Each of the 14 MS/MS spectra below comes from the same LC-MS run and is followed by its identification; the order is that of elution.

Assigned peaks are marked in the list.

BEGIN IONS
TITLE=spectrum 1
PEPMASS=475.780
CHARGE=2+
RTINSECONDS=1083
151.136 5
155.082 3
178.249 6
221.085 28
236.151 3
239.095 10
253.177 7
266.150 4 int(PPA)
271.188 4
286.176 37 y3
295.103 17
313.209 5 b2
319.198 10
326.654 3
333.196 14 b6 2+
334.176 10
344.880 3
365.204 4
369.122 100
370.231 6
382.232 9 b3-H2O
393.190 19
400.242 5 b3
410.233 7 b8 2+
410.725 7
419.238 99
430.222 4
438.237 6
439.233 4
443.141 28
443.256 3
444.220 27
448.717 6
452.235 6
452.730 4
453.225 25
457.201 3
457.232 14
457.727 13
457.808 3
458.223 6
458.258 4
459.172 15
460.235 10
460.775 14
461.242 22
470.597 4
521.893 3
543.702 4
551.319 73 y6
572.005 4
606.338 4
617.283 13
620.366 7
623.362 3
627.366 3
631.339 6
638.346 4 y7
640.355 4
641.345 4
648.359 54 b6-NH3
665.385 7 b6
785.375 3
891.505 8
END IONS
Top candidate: RRSPPAPGL, 0.99
Share of listed intensity explained: 26%
Protein: Fos-related antigen 2 (FOSL2, P15408)
Protein positions: 198-206
Precursor neutral mass: 949.545 Da
Residues the ladder does not order: P4-A6, P7-G8

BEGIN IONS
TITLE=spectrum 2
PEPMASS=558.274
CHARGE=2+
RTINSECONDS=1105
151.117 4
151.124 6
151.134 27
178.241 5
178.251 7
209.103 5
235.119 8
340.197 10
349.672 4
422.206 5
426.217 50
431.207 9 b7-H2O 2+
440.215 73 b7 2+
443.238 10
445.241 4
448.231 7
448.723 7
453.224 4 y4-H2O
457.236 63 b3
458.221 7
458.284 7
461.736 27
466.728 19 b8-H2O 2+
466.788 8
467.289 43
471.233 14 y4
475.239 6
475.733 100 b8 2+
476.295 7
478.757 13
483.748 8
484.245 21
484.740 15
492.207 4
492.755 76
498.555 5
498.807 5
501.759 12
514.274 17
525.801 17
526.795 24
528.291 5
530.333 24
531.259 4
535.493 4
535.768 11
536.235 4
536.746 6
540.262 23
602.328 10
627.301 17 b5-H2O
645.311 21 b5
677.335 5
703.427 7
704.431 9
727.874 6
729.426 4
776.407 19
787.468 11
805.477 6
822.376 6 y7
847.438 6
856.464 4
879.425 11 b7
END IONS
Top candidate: HRYSTPHAF, 0.99
Share of listed intensity explained: 34%
Protein: RAF proto-oncogene serine/threonine-protein kinase (RAF1, P04049)
Protein positions: 230-238
Precursor neutral mass: 1114.533 Da
Residues the ladder does not order: H1-R2, S4-T5, P6-H7
Further peaks fit a co-eluting peptide: KRNDYVHAL (2+, m/z 558.30): y3 340.20, b4 514.27, y5 602.33, b5 677.34, b6 776.41

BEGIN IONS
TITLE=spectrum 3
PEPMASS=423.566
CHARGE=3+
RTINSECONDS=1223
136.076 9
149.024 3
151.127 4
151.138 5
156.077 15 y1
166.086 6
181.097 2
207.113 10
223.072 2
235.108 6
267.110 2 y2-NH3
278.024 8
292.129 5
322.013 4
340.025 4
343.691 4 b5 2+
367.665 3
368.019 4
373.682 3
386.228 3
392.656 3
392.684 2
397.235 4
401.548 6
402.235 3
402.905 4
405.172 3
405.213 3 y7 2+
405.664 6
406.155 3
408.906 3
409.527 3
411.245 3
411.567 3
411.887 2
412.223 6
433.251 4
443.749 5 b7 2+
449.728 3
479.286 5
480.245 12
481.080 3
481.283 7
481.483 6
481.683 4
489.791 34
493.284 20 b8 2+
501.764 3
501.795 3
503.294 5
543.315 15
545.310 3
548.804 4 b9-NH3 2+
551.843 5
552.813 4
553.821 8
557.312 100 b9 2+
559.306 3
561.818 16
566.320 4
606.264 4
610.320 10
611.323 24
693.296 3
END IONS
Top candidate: RRFPETVVQH, 0.99
Share of listed intensity explained: 32%
Protein: Integrator complex subunit 10 (INTS10, Q9NVR2)
Protein positions: 137-146
Precursor neutral mass: 1267.676 Da
Residues the ladder does not order: R1-F3, P4-E5, T6-V7

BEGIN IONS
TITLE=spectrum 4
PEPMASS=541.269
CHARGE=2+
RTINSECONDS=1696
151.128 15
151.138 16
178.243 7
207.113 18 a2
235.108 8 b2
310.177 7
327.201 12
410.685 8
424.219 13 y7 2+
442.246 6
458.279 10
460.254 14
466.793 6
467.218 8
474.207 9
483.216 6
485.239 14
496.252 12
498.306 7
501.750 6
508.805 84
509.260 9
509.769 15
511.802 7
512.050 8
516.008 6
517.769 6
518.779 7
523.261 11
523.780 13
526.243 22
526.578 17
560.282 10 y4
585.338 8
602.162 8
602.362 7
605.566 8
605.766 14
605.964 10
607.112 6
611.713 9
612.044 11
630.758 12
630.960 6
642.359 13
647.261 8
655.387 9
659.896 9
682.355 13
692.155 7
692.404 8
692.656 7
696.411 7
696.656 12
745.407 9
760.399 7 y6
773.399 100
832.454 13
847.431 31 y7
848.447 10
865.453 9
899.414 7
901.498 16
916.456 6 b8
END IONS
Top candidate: SFSTVHEKF, 0.90
Share of listed intensity explained: 11%
Protein: WD repeat-containing protein 36 (WDR36, Q8NI36)
Protein positions: 350-358
Precursor neutral mass: 1080.523 Da
Residues the ladder does not order: S1-F2, T4-V5, H6-K8

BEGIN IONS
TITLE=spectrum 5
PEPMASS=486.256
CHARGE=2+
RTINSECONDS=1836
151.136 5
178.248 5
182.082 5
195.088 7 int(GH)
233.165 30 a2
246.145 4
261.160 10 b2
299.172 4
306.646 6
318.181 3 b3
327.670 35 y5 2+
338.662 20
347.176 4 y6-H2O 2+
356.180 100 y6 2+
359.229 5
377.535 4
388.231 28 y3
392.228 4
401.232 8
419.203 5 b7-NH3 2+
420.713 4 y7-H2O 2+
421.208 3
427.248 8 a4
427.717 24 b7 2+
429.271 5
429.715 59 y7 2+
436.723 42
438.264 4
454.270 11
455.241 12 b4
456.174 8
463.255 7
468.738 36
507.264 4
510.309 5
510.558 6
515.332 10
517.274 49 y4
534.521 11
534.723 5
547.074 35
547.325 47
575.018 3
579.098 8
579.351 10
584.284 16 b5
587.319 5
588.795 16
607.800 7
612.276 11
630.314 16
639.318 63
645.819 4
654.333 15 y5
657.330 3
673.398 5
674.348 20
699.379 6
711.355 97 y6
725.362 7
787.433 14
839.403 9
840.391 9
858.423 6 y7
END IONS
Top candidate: LFGHENRV, 0.99
Share of listed intensity explained: 49%
Protein: Guanine nucleotide-binding protein subunit beta-5 (GNB5, O14775)
Protein positions: 363-370
Precursor neutral mass: 970.497 Da
Residues the ladder does not order: N6-R7

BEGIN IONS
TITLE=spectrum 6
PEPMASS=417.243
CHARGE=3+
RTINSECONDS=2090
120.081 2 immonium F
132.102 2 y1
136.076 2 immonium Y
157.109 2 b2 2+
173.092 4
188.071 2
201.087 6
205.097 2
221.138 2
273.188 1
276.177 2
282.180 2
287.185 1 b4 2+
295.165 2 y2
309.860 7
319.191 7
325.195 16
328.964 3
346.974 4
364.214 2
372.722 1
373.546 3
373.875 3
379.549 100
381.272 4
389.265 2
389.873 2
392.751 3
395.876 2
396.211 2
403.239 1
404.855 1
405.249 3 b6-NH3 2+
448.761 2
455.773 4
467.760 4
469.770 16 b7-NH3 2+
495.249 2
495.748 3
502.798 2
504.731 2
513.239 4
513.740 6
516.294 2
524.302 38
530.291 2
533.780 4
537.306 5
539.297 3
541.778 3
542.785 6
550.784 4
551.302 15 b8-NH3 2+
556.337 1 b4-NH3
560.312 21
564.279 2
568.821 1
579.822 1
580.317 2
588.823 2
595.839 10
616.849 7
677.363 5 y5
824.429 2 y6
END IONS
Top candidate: RRIFPREYL, 0.90
Share of listed intensity explained: 14%
Protein: Pleckstrin homology domain-containing family M member 3 (PLEKHM3, Q6ZWE6)
Protein positions: 628-636
Precursor neutral mass: 1248.707 Da
Residues the ladder does not order: P5-E7

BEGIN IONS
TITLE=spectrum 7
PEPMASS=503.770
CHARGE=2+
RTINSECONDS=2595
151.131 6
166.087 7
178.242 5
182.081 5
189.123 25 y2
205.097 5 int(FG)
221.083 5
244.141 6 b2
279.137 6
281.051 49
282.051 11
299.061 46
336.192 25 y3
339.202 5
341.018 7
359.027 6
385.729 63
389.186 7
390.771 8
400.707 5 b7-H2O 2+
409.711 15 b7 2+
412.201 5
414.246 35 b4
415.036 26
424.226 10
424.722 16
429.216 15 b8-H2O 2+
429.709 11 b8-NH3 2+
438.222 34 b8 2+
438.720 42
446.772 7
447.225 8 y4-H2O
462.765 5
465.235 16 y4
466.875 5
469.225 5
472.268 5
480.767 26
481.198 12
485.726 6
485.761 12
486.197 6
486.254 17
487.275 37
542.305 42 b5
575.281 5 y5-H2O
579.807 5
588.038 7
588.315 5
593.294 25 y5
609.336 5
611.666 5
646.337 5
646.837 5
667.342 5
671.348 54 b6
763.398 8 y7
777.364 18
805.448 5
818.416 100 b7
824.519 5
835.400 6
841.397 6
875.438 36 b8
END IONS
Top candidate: SRAVQEFGL, 0.99
Share of listed intensity explained: 46%
Protein: PRELI domain-containing protein 1, mitochondrial (PRELID1, Q9Y255)
Protein positions: 140-148
Precursor neutral mass: 1005.525 Da
Residues the ladder does not order: S1-R2, A3-V4

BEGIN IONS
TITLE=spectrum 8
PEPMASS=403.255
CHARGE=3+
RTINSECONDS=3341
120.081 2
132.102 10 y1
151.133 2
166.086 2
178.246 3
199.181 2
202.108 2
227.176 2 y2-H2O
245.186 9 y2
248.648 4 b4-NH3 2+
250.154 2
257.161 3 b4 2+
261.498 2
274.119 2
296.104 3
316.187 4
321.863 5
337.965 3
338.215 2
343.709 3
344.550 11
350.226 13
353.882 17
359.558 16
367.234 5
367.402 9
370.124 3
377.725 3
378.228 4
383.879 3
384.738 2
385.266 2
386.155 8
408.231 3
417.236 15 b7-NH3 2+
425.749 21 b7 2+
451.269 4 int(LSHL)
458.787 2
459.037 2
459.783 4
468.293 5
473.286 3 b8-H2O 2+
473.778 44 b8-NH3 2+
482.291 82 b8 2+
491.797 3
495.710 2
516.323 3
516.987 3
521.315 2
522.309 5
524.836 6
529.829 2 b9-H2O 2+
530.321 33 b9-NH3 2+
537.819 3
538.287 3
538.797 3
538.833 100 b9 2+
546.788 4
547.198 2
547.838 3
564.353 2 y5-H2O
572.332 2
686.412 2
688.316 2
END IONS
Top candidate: KRLDLSHLLL, 0.90
Share of listed intensity explained: 63%
Protein: Protein NLRC5 (NLRC5, Q86WI3)
Protein positions: 1553-1562
Precursor neutral mass: 1206.743 Da
Residues the ladder does not order: K1-D4, L5-H7

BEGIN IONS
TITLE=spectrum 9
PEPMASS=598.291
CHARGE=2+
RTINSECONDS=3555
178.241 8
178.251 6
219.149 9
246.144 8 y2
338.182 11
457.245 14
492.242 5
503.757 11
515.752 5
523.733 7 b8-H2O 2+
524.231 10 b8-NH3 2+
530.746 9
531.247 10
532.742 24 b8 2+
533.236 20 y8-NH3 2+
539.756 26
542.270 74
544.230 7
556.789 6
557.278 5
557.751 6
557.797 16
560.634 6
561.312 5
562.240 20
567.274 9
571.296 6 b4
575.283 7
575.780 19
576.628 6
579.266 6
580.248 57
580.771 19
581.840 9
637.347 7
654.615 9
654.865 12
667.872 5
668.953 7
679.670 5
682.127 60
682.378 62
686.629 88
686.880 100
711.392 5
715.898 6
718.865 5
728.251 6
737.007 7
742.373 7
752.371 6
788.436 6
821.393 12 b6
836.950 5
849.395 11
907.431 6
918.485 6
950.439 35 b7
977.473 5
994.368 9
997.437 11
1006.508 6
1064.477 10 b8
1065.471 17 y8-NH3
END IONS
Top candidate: IRWDSYENL, 0.90
Share of listed intensity explained: 15%
Protein: Tensin-3 (TNS3, Q68CZ2)
Protein positions: 328-336
Precursor neutral mass: 1194.567 Da
Residues the ladder does not order: I1-D4, S5-Y6

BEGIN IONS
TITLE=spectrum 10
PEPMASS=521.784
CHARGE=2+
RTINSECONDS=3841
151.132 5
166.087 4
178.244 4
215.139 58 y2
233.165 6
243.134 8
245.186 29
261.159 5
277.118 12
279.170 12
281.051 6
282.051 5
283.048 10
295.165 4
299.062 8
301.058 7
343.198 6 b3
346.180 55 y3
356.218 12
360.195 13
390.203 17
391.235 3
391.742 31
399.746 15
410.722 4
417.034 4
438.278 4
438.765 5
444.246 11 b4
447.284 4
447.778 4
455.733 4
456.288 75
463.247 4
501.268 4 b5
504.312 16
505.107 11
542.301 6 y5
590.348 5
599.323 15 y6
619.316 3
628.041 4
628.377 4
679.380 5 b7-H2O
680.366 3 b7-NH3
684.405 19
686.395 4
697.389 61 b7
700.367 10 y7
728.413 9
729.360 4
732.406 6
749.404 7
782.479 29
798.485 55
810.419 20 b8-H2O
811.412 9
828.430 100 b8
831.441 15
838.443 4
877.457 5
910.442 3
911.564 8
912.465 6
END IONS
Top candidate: TQLTGPVMPV, 0.99
Share of listed intensity explained: 39%
Protein: Large ribosomal subunit protein eL13 (RPL13, P26373)
Protein positions: 148-157
Precursor neutral mass: 1041.553 Da
Residues the ladder does not order: T1-L3, P6-V7, P9-V10

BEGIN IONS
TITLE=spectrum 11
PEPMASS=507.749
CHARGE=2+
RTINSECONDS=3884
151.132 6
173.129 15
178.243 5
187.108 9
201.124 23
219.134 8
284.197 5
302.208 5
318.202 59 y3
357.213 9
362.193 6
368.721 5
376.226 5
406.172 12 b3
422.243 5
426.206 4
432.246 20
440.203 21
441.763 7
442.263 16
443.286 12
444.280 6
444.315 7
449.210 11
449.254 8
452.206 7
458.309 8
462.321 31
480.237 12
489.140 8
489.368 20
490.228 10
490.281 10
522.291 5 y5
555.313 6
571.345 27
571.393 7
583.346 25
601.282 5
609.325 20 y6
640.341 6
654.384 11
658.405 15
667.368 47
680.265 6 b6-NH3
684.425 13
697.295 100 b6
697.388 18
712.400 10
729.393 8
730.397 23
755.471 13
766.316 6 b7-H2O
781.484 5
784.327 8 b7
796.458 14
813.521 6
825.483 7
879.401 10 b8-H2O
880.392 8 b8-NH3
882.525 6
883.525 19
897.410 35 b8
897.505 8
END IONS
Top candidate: NYQSGFSLV, 0.99
Share of listed intensity explained: 30%
Protein: Formin-like protein 1 (FMNL1, O95466)
Protein positions: 239-247
Precursor neutral mass: 1013.483 Da
Residues the ladder does not order: N1-Q3, G5-F6

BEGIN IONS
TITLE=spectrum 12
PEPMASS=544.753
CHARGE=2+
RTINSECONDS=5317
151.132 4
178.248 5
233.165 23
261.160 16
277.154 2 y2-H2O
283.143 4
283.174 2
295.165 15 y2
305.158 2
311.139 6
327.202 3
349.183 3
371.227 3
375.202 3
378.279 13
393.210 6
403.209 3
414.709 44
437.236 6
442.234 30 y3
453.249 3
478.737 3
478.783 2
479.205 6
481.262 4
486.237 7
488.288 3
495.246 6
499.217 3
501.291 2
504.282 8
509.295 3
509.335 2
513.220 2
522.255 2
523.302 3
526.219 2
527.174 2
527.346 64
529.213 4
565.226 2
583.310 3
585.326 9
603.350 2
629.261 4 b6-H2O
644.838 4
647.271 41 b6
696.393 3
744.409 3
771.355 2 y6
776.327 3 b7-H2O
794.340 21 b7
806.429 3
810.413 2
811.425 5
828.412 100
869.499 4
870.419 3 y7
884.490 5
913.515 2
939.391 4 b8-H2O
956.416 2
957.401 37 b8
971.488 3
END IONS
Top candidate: SMVDDVFYI, 0.99
Share of listed intensity explained: 28%
Protein: Conserved oligomeric Golgi complex subunit 4 (COG4, Q9H9E3)
Protein positions: 449-457
Precursor neutral mass: 1087.491 Da
Residues the ladder does not order: S1-M2, D4-V6

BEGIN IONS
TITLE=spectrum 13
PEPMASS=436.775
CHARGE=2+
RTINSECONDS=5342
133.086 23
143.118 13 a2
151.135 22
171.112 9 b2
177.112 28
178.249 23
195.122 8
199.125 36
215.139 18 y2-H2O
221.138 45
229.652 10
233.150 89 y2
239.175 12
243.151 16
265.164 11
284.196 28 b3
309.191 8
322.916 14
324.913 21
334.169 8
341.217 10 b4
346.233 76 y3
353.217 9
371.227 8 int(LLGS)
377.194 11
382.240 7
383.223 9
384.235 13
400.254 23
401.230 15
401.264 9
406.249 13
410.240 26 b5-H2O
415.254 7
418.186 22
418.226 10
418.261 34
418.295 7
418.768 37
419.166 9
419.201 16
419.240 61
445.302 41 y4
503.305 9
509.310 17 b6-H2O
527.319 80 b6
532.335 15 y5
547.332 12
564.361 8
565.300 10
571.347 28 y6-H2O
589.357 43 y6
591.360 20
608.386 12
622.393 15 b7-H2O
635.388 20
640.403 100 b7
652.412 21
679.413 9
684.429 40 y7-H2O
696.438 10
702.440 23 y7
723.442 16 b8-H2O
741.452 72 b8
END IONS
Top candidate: GLLGSVLTI, 0.99
Share of listed intensity explained: 51%
Protein: Nuclear receptor-interacting protein 1 (NRIP1, P48552)
Protein positions: 1145-1153
Precursor neutral mass: 871.535 Da
Residues the ladder does not order: G1-L2

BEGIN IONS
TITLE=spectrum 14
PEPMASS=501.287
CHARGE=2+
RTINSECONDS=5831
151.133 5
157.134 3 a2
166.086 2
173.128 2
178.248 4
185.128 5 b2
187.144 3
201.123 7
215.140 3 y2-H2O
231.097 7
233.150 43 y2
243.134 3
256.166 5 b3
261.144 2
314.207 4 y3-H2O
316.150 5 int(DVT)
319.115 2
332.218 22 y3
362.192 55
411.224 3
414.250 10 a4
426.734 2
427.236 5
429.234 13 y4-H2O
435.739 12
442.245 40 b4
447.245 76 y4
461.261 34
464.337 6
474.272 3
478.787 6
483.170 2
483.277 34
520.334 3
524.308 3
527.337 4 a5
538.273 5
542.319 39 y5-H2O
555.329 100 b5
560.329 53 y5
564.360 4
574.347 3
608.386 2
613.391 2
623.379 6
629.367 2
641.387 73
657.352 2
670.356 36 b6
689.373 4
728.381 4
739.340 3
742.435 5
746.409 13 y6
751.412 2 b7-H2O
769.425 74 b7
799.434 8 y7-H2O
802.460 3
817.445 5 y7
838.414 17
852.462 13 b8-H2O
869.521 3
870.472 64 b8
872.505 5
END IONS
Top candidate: ALAWLDVTL, 0.99
Share of listed intensity explained: 65%
Protein: GTPase IMAP family member 6 (GIMAP6, Q6P9H5)
Protein positions: 184-192
Precursor neutral mass: 1000.559 Da
Residues the ladder does not order: A1-L2
Further peaks fit a co-eluting peptide: SLIDIVTEI (2+, m/z 501.79): b2 201.12, y2 261.14, y3 362.19, y4 461.26, y5 574.35, b6 641.39, y6 689.37, b7 742.44, y7 802.46

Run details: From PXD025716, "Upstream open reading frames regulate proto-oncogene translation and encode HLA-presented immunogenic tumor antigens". Sample species: Homo sapiens. Experimental condition: material: CD34-enriched hematopoietic progenitor cells from mobilized blood; clinical group: benign (no hematological malignancy); extract: HLA class I peptides (W6/32 immunoaffinity); method: nano-LC-MS/MS, Orbitrap Fusion Lumos, CID, positive. Protease: none. Note that fragmentation was by CID.